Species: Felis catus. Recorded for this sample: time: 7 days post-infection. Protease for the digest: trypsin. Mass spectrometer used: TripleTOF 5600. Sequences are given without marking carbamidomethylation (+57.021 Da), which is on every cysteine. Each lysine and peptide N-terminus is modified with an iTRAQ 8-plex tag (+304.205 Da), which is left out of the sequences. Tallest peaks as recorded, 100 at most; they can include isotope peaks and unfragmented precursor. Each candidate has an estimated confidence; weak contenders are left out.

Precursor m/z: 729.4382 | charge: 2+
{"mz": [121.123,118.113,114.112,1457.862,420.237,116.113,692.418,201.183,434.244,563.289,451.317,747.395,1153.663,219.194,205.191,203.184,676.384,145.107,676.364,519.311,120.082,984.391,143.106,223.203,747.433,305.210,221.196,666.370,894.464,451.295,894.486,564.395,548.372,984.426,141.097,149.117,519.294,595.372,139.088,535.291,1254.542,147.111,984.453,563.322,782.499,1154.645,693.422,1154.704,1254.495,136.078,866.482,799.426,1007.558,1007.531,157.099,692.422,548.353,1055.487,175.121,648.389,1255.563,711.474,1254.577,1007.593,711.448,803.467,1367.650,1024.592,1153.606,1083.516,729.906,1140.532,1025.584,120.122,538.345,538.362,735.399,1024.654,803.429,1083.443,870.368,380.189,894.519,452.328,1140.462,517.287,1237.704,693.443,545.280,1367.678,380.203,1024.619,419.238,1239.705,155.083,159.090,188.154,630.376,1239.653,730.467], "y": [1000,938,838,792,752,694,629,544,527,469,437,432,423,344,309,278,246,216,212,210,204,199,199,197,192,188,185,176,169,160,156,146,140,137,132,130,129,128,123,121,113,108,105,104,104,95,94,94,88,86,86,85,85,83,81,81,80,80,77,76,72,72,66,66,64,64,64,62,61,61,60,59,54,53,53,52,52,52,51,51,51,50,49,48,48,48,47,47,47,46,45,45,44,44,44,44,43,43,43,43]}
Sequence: DVLDFIK
Chance of being right: 90%
PTMs: only the fixed ones
Elemental formula: C54[13C]14H112N14[15N]2O18
Calculated monoisotopic mass: 1456.8751 Da
Precursor mass error: -9.1 ppm
Intensity explained: 33%
Bond coverage: 5 of 6
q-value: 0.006
Taxon: Felis catus
Observed mass: 1456.862 Da
Order not fixed by the main ion series: L3-D4
Annotation: 114.11 -> reporter ion; 116.11 -> reporter ion; 118.11 -> reporter ion; 120.12 -> reporter ion; 121.12 -> reporter ion; 305.21 -> cleaved tag; 420.24 -> b1; 451.32 -> y1; 519.31 -> b2; 564.40 -> y2; 711.47 -> y3; 747.43 -> b4; 894.49 -> b5; 1007.56 -> b6